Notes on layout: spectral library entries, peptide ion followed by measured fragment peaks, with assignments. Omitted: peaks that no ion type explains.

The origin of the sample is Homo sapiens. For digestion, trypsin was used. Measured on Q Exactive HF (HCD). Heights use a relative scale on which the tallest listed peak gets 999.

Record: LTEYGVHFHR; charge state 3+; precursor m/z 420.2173
102.055 = 121 = E immonium
110.072 = 680 = H immonium
120.081 = 911 = F immonium
136.076 = 623 = Y immonium
175.119 = 999 = y1
187.144 = 494 = a2
197.129 = 175 = b2-H2O
203.102 = 412 = int TE-CO
213.088 = 117 = int TE-H2O
215.139 = 224 = b2
231.097 = 440 = int TE
285.136 = 118 = int HF
298.656 = 581 = y4++
312.179 = 333 = y2
376.702 = 371 = y6++
451.182 = 85 = int TEYG
458.235 = 758 = y7++
459.247 = 789 = y3
513.750 = 450 = y8-H2O++
522.755 = 240 = y8++
573.276 = 376 = y9++
596.305 = 962 = y4
695.373 = 192 = y5
752.395 = 750 = y6
915.459 = 570 = y7
Chance of being right: 0.99

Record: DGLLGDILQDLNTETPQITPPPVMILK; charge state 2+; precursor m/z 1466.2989
226.119 = 28 = int PQ
286.140 = 108 = b3
391.234 = 36 = int PPPV
399.223 = 73 = b4
504.326 = 41 = y4
522.275 = 51 = int PPPVM
538.307 = 25 = int PPVMI
553.262 = 51 = b6-H2O
571.271 = 107 = b6
635.359 = 94 = int PPPVMI
656.358 = 40 = a7
666.349 = 50 = b7-H2O
684.358 = 127 = b7
700.449 = 46 = y6
779.425 = 33 = b8-H2O
797.495 = 149 = y7
894.548 = 999 = y8
925.499 = 48 = b9
995.598 = 268 = y9
1022.518 = 26 = b10-H2O
1040.531 = 89 = b10
1108.687 = 42 = y10
1135.601 = 26 = b11-H2O
1153.616 = 75 = b11
1267.657 = 25 = b12
1333.795 = 414 = y12
1351.680 = 26 = b13-NH3
1368.691 = 40 = b13
1434.854 = 139 = y13
1479.724 = 23 = b14-H2O
1480.740 = 25 = b14-NH3
1563.876 = 85 = y14
1580.781 = 34 = b15-H2O
1581.777 = 49 = b15-NH3
1598.785 = 30 = b15
1664.937 = 87 = y15
1761.933 = 30 = y16-NH3
1778.984 = 99 = y16
1892.042 = 51 = y17
1990.048 = 23 = y18-NH3
2007.080 = 88 = y18
2118.105 = 39 = y19-NH3
2135.150 = 48 = y19
Chance of being right: 0.99

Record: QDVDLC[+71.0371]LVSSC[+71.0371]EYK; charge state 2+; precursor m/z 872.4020
129.103 = 176 = y1-H2O
130.087 = 74 = y1-NH3
136.076 = 158 = Y immonium
147.113 = 127 = y1
215.103 = 91 = int DV
216.098 = 70 = a2
226.082 = 142 = b2-H2O
227.067 = 123 = b2-NH3
244.093 = 427 = b2
260.143 = 48 = int LC[+71.0371]-CO
288.138 = 88 = int LC[+71.0371]
310.177 = 218 = y2
325.152 = 95 = b3-H2O
326.135 = 180 = b3-NH3
330.131 = 73 = int DVD
343.163 = 197 = b3
387.206 = 52 = int C[+71.0371]LV
421.208 = 61 = y3-H2O
440.177 = 271 = b4-H2O
441.163 = 454 = b4-NH3
458.189 = 190 = b4
553.262 = 97 = b5-H2O
554.248 = 155 = b5-NH3
613.265 = 222 = y4
700.298 = 309 = y5
727.302 = 59 = b6-H2O
787.329 = 999 = y6
840.397 = 75 = b7-H2O
863.396 = 237 = parent-H2O++
886.399 = 642 = y7
939.455 = 64 = b8-H2O
999.482 = 539 = y8
1173.530 = 799 = y9
1286.615 = 224 = y10
1401.646 = 312 = y11
1500.715 = 116 = y12
Chance of being right: 0.99

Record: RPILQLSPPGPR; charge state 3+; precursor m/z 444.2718
101.071 = 177 = Q immonium
157.097 = 54 = int SP-CO
173.128 = 65 = int LS-CO
175.119 = 136 = y1
183.113 = 33 = int LS-H2O
185.092 = 40 = int SP
201.124 = 86 = int LS
213.627 = 41 = y4++
242.150 = 41 = int LQ
254.162 = 56 = b2
262.154 = 363 = y5++
272.172 = 79 = y2
304.697 = 122 = b5++
329.194 = 60 = y3
367.246 = 167 = b3
404.757 = 51 = b7++
409.220 = 61 = y4-NH3
426.246 = 571 = y4
452.336 = 62 = a4
480.330 = 304 = b4
523.299 = 999 = y5
580.396 = 64 = a5
608.388 = 632 = b5
610.329 = 309 = y6
693.477 = 153 = a6
721.474 = 230 = b6
723.413 = 125 = y7
780.510 = 88 = a7
790.492 = 83 = b7-H2O
808.504 = 143 = b7
Chance of being right: 0.99

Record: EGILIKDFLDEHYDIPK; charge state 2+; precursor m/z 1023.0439
147.113 = 291 = y1
187.071 = 225 = b2
226.155 = 194 = y2-H2O
244.166 = 999 = y2
300.155 = 759 = b3
357.251 = 169 = y3
413.237 = 497 = b4
635.345 = 149 = y5
760.381 = 157 = y12++
772.401 = 158 = y6
835.900 = 184 = b14-H2O++
836.407 = 217 = b14-NH3++
844.913 = 805 = b14++
901.446 = 304 = y7
1014.011 = 213 = parent-H2O++
1014.510 = 346 = parent-NH3++
1016.474 = 143 = y8
1144.633 = 150 = b10
1276.600 = 574 = y10
1391.657 = 446 = y11
1502.733 = 191 = y12-NH3
1519.755 = 505 = y12
1632.824 = 189 = y13
1688.826 = 215 = b14
1801.914 = 218 = b15
Chance of being right: 0.90